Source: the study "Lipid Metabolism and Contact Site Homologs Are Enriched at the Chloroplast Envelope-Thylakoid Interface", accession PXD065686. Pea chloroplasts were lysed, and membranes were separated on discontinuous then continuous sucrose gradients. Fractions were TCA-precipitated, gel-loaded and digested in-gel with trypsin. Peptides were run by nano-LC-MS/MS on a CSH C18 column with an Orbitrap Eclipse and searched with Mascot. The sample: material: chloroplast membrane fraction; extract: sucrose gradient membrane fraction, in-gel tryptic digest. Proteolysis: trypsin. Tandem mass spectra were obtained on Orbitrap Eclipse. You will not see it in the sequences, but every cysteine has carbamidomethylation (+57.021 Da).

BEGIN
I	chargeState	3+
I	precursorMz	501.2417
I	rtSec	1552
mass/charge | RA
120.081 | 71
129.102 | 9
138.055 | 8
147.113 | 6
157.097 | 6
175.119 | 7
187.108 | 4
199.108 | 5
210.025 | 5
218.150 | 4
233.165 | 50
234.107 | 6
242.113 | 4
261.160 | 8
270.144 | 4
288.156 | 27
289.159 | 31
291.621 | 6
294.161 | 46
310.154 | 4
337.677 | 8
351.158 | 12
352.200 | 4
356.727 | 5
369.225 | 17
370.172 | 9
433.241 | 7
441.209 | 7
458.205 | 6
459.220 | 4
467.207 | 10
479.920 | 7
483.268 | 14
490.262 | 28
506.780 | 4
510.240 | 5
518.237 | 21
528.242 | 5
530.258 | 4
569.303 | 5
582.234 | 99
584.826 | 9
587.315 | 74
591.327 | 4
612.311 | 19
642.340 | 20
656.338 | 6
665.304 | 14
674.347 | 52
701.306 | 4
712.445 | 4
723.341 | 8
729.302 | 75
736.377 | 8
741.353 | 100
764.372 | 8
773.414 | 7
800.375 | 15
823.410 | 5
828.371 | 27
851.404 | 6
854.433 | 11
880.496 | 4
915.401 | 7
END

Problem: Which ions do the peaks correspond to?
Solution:
120.08  Imm-F
129.10  y1-H2O
147.11  y1
187.11  int. VS
218.15  y2
234.11  b3^2
242.11  int. SPG
291.62  b4^2
294.16  y6^2
337.68  y7^2
370.17  int. PGSQ
433.24  y4
441.21  int. PGSQA
458.21  b7^2
467.21  b3
490.26  y5
518.24  b4-CH4SO
569.30  y6-H2O
582.23  b4
587.32  y6
656.34  y7-H2O
665.30  b5-CH4SO
674.35  y7
701.31  a5
729.30  b5
764.37  b6-CH4SO
773.41  y8
800.38  a6
828.37  b6
851.40  b7-CH4SO
915.40  b7

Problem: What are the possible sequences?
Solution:
* RYM(+15.99)DFVSPGSQAK, 0.99

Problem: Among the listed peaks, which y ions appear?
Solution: y1, y2, y4, y5, y6, y7 and y8.